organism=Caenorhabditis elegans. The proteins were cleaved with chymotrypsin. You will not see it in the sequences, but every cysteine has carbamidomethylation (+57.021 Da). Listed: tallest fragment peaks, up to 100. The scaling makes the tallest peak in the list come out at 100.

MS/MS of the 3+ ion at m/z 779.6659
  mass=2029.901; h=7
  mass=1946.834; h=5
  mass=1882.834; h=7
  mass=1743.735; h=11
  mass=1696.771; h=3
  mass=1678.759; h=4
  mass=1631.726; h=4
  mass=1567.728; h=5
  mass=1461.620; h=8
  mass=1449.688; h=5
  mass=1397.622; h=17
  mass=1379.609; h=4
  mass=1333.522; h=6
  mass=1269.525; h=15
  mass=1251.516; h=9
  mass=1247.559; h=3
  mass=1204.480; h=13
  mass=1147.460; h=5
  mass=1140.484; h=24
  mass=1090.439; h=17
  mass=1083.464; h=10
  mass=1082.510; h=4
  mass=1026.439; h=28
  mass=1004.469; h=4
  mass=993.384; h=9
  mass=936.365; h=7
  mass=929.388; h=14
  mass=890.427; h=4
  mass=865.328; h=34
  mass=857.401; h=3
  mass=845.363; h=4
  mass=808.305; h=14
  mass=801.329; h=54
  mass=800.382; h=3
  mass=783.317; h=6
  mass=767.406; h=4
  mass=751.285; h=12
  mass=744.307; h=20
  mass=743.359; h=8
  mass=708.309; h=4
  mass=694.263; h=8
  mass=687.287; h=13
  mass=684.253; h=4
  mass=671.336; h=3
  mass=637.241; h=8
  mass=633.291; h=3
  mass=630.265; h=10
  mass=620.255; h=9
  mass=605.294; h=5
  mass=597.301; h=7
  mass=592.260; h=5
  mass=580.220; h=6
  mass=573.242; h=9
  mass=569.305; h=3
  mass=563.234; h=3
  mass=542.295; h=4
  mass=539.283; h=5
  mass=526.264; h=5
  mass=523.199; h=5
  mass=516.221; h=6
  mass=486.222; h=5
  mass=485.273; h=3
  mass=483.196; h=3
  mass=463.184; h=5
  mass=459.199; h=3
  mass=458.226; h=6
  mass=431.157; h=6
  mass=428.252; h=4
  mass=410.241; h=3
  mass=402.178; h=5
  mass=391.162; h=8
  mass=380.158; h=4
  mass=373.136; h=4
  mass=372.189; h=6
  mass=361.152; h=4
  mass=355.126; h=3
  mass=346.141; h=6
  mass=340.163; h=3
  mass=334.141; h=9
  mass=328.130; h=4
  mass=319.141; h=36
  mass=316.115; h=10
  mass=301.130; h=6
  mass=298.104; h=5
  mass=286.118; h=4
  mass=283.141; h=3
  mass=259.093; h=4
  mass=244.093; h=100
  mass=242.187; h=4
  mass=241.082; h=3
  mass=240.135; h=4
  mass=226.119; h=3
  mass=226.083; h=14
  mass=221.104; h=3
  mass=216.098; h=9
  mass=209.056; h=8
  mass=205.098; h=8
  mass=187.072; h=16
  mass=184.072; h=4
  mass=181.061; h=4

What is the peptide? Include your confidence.
DQFGEEGLKEGGPGAGGGGGGGM[+15.9949]HY
Posterior probability: 0.99

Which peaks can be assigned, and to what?
216.10 a2+
226.08 b2-H2O+
226.12 internal PGA
244.09 b2+
283.14 internal GPGA
298.10 internal GEE-H2O
301.13 y2-H2O+
316.12 internal GEE
319.14 y2+
334.14 internal FGE
340.16 internal PGAGG
372.19 internal KEGG
373.14 internal GEEG
391.16 b3+
402.18 y3-CH4SO+
428.25 internal EGLK
431.16 b4-NH3+
459.20 y4-CH4SO+
463.18 internal FGEE
516.22 y5-CH4SO+
523.20 y4+
573.24 y6-CH4SO+
580.22 y5+
630.27 y7-CH4SO+
637.24 y6+
687.29 y8-CH4SO+
694.26 y7+
744.31 y9-CH4SO+
751.29 y8+
801.33 y10-CH4SO+
808.31 y9+
865.33 y10+
929.39 y12-CH4SO+
936.37 y11+
993.38 y12+
1004.47 b9+
1026.44 y13-CH4SO+
1083.46 y14-CH4SO+
1090.44 y13+
1140.48 y15-CH4SO+
1147.46 y14+
1204.48 y15+
1247.56 b12+
1269.53 y16-CH4SO+
1333.52 y16+
1397.62 y17-CH4SO+
1461.62 y17+
1567.73 y19-CH4SO+
1631.73 y19+
1696.77 y20-CH4SO+
1743.74 y20-NH3+
1882.83 y22-CH4SO+
1946.83 y22+
2029.90 y23-CH4SO+